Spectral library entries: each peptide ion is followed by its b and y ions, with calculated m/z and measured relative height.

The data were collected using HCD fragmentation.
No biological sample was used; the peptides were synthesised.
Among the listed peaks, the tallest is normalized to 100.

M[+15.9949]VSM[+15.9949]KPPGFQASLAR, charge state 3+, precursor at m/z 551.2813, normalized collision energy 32
mz 175.119 intensity 9 "y1"
mz 223.640 intensity 1 "y4++"
mz 246.156 intensity 5 "y2"
mz 247.111 intensity 21 "b2"
mz 323.188 intensity 1 "y6++"
mz 334.143 intensity 6 "b3"
mz 353.667 intensity 2 "b6++"
mz 359.240 intensity 6 "y3"
mz 396.722 intensity 1 "y7++"
mz 402.193 intensity 1 "b7++"
mz 430.704 intensity 1 "b8++"
mz 446.272 intensity 25 "y4"
mz 473.759 intensity 10 "y9++"
mz 481.179 intensity 1 "b4"
mz 504.238 intensity 2 "b9++"
mz 517.309 intensity 51 "y5"
mz 522.285 intensity 100 "y10++"
mz 568.267 intensity 2 "b10++"
mz 586.333 intensity 22 "y11++"
mz 609.273 intensity 2 "b5"
mz 645.368 intensity 25 "y6"
mz 659.850 intensity 5 "y12++"
mz 703.366 intensity 38 "y13++"
mz 706.326 intensity 1 "b6"
mz 752.901 intensity 5 "y14++"
mz 792.436 intensity 6 "y7"
mz 849.458 intensity 10 "y8"
mz 860.400 intensity 3 "b8"
mz 946.510 intensity 26 "y9"
mz 1007.469 intensity 2 "b9"
mz 1043.563 intensity 80 "y10"
mz 1171.658 intensity 3 "y11"

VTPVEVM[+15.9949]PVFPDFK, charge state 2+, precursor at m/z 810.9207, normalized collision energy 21
mz 147.113 intensity 1 "y1"
mz 201.123 intensity 3 "b2"
mz 294.181 intensity 3 "y2"
mz 298.176 intensity 1 "b3"
mz 397.245 intensity 2 "b4"
mz 409.208 intensity 1 "y3"
mz 498.747 intensity 1 "y8++"
mz 506.261 intensity 9 "y4"
mz 526.287 intensity 2 "b5"
mz 548.281 intensity 1 "y9++"
mz 612.802 intensity 1 "y10++"
mz 625.356 intensity 3 "b6"
mz 653.329 intensity 3 "y5"
mz 662.336 intensity 1 "y11++"
mz 710.863 intensity 100 "y12++"
mz 752.398 intensity 1 "y6"
mz 761.387 intensity 5 "y13++"
mz 772.391 intensity 4 "b7"
mz 849.451 intensity 8 "y7"
mz 869.444 intensity 1 "b8"
mz 968.512 intensity 1 "b9"
mz 996.486 intensity 5 "y8"
mz 1095.554 intensity 3 "y9"
mz 1115.581 intensity 3 "b10"
mz 1224.597 intensity 4 "y10"
mz 1323.665 intensity 1 "y11"
mz 1327.660 intensity 1 "b12"
mz 1420.718 intensity 3 "y12"
mz 1474.729 intensity 1 "b13"

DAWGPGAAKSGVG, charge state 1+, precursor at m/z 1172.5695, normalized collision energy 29
mz 430.172 intensity 16 "b4"
mz 447.256 intensity 63 "y5"
mz 518.293 intensity 50 "y6"
mz 589.330 intensity 15 "y7"
mz 655.283 intensity 36 "b7"
mz 726.321 intensity 35 "b8"
mz 743.405 intensity 78 "y9"
mz 800.426 intensity 100 "y10"
mz 854.416 intensity 9 "b9"
mz 941.448 intensity 58 "b10"
mz 986.505 intensity 35 "y11"
mz 998.469 intensity 32 "b11"
mz 1057.542 intensity 25 "y12"
mz 1097.537 intensity 62 "b12"

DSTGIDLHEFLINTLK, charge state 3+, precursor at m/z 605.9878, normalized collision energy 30
mz 147.113 intensity 9 "y1"
mz 203.066 intensity 20 "b2"
mz 260.197 intensity 5 "y2"
mz 361.135 intensity 2 "b4"
mz 361.245 intensity 4 "y3"
mz 475.287 intensity 11 "y4"
mz 557.816 intensity 15 "y9++"
mz 588.372 intensity 7 "y5"
mz 614.358 intensity 22 "y10++"
mz 671.872 intensity 33 "y11++"
mz 701.456 intensity 8 "y6"
mz 728.414 intensity 23 "y12++"
mz 756.925 intensity 100 "y13++"
mz 807.448 intensity 62 "y14++"
mz 848.524 intensity 14 "y7"
mz 850.965 intensity 3 "y15++"
mz 977.567 intensity 17 "y8"
mz 1114.625 intensity 8 "y9"
mz 1227.710 intensity 2 "y10"

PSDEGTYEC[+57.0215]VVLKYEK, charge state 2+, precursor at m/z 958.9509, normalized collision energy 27
mz 147.113 intensity 22 "y1"
mz 185.092 intensity 16 "b2"
mz 276.155 intensity 31 "y2"
mz 300.119 intensity 56 "b3"
mz 429.162 intensity 65 "b4"
mz 439.219 intensity 100 "y3"
mz 486.183 intensity 14 "b5"
mz 567.314 intensity 83 "y4"
mz 587.231 intensity 20 "b6"
mz 680.398 intensity 62 "y5"
mz 744.874 intensity 12 "y12++"
mz 750.294 intensity 11 "b7"
mz 779.466 intensity 44 "y6"
mz 809.395 intensity 25 "y13++"
mz 821.377 intensity 18 "b14++"
mz 866.909 intensity 31 "y14++"
mz 878.535 intensity 18 "y7"
mz 879.337 intensity 32 "b8"
mz 885.898 intensity 36 "b15++"
mz 910.425 intensity 49 "y15++"
mz 1038.565 intensity 52 "y8"
mz 1039.367 intensity 12 "b9"
mz 1138.436 intensity 29 "b10"
mz 1167.608 intensity 53 "y9"
mz 1237.504 intensity 36 "b11"
mz 1330.671 intensity 60 "y10"
mz 1350.588 intensity 15 "b12"
mz 1431.719 intensity 23 "y11"
mz 1478.683 intensity 15 "b13"
mz 1488.740 intensity 50 "y12"
mz 1617.783 intensity 8 "y13"
mz 1641.746 intensity 12 "b14"
mz 1732.810 intensity 11 "y14"
mz 1819.842 intensity 9 "y15"

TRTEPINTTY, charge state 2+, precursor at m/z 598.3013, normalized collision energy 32
mz 182.081 intensity 40 "y1"
mz 258.156 intensity 6 "b2"
mz 283.129 intensity 40 "y2"
mz 293.153 intensity 21 "b5++"
mz 349.695 intensity 3 "b6++"
mz 359.204 intensity 3 "b3"
mz 384.177 intensity 2 "y3"
mz 406.717 intensity 11 "b7++"
mz 457.241 intensity 15 "b8++"
mz 488.246 intensity 61 "b4"
mz 585.299 intensity 24 "b5"
mz 698.383 intensity 100 "b6"
mz 708.356 intensity 2 "y6"
mz 812.426 intensity 83 "b7"
mz 913.474 intensity 28 "b8"
mz 1014.521 intensity 15 "b9"

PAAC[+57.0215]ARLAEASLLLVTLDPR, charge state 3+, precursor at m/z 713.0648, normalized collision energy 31
mz 169.097 intensity 4 "b2"
mz 175.119 intensity 5 "y1"
mz 240.134 intensity 3 "b3"
mz 272.172 intensity 100 "y2"
mz 370.697 intensity 2 "b7++"
mz 387.199 intensity 4 "y3"
mz 470.737 intensity 9 "b9++"
mz 500.283 intensity 4 "y4"
mz 506.256 intensity 11 "b10++"
mz 549.772 intensity 20 "b11++"
mz 601.330 intensity 26 "y5"
mz 606.314 intensity 17 "b12++"
mz 662.856 intensity 18 "b13++"
mz 700.399 intensity 36 "y6"
mz 719.398 intensity 3 "b14++"
mz 740.387 intensity 4 "b7"
mz 768.932 intensity 2 "b15++"
mz 811.424 intensity 3 "b8"
mz 813.483 intensity 29 "y7"
mz 926.567 intensity 12 "y8"
mz 940.467 intensity 6 "b9"
mz 985.049 intensity 3 "y18++"
mz 1011.504 intensity 3 "b10"
mz 1098.536 intensity 8 "b11"
mz 1211.620 intensity 10 "b12"
mz 1324.704 intensity 6 "b13"
mz 1437.788 intensity 2 "b14"

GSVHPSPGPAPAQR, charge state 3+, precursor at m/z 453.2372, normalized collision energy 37
mz 175.119 intensity 18 "y1"
mz 236.137 intensity 16 "y4++"
mz 303.178 intensity 7 "y2"
mz 374.215 intensity 18 "y3"
mz 381.188 intensity 25 "b4"
mz 408.704 intensity 4 "b9++"
mz 471.267 intensity 100 "y4"
mz 542.305 intensity 18 "y5"
mz 565.273 intensity 11 "b6"
mz 639.357 intensity 10 "y6"
mz 719.347 intensity 60 "b8"

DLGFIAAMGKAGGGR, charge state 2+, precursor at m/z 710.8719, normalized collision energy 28
mz 175.119 intensity 3 "y1"
mz 229.118 intensity 12 "b2"
mz 232.140 intensity 1 "y2"
mz 286.140 intensity 41 "b3"
mz 289.162 intensity 1 "y3"
mz 346.183 intensity 8 "y4"
mz 367.192 intensity 1 "y8++"
mz 402.711 intensity 2 "y9++"
mz 417.220 intensity 15 "y5"
mz 433.208 intensity 50 "b4"
mz 438.229 intensity 15 "y10++"
mz 494.771 intensity 27 "y11++"
mz 545.315 intensity 7 "y6"
mz 546.292 intensity 15 "b5"
mz 568.306 intensity 15 "y12++"
mz 596.816 intensity 48 "y13++"
mz 602.337 intensity 39 "y7"
mz 617.329 intensity 12 "b6"
mz 653.358 intensity 14 "y14++"
mz 688.366 intensity 12 "b7"
mz 733.377 intensity 38 "y8"
mz 804.414 intensity 56 "y9"
mz 819.407 intensity 5 "b8"
mz 875.452 intensity 100 "y10"
mz 988.536 intensity 48 "y11"
mz 1075.560 intensity 3 "b11"
mz 1135.604 intensity 4 "y12"
mz 1192.625 intensity 9 "y13"

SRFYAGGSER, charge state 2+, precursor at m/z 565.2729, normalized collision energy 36
mz 175.119 intensity 73 "y1"
mz 244.140 intensity 26 "b2"
mz 304.162 intensity 3 "y2"
mz 391.209 intensity 6 "b3"
mz 448.215 intensity 8 "y4"
mz 505.237 intensity 39 "y5"
mz 521.757 intensity 6 "y9++"
mz 554.272 intensity 9 "b4"
mz 576.274 intensity 71 "y6"
mz 625.309 intensity 14 "b5"
mz 682.331 intensity 12 "b6"
mz 739.337 intensity 82 "y7"
mz 739.352 intensity 82 "b7"
mz 826.384 intensity 23 "b8"
mz 886.405 intensity 100 "y8"
mz 955.427 intensity 33 "b9"

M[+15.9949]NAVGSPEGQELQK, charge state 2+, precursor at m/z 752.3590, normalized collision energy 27
mz 147.113 intensity 3 "y1"
mz 262.086 intensity 43 "b2"
mz 275.171 intensity 4 "y2"
mz 333.123 intensity 72 "b3"
mz 388.255 intensity 4 "y3"
mz 432.191 intensity 26 "b4"
mz 464.740 intensity 3 "y8++"
mz 489.213 intensity 4 "b5"
mz 508.256 intensity 1 "y9++"
mz 517.298 intensity 5 "y4"
mz 576.245 intensity 5 "b6"
mz 586.301 intensity 1 "y11++"
mz 621.820 intensity 1 "y12++"
mz 645.357 intensity 1 "y5"
mz 702.378 intensity 9 "y6"
mz 802.340 intensity 1 "b8"
mz 831.421 intensity 2 "y7"
mz 928.473 intensity 62 "y8"
mz 987.420 intensity 1 "b10"
mz 1015.505 intensity 19 "y9"
mz 1072.527 intensity 100 "y10"
mz 1116.463 intensity 1 "b11"
mz 1171.595 intensity 42 "y11"
mz 1229.547 intensity 1 "b12"
mz 1242.632 intensity 13 "y12"
mz 1356.675 intensity 2 "y13"

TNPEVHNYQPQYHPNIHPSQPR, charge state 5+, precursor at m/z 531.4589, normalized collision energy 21
mz 175.119 intensity 1 "y1"
mz 216.098 intensity 100 "b2"
mz 292.661 intensity 25 "y5++"
mz 349.189 intensity 1 "y9+++"
mz 400.230 intensity 3 "y3"
mz 478.217 intensity 1 "b8++"
mz 523.281 intensity 15 "y9++"
mz 524.267 intensity 41 "y13+++"
mz 566.953 intensity 2 "y14+++"
mz 584.315 intensity 11 "y5"
mz 591.810 intensity 3 "y10++"
mz 621.308 intensity 3 "y15+++"
mz 659.322 intensity 6 "y16+++"
mz 673.342 intensity 5 "y11++"
mz 690.657 intensity 2 "b17+++"
mz 705.009 intensity 7 "y17+++"
mz 785.897 intensity 16 "y13++"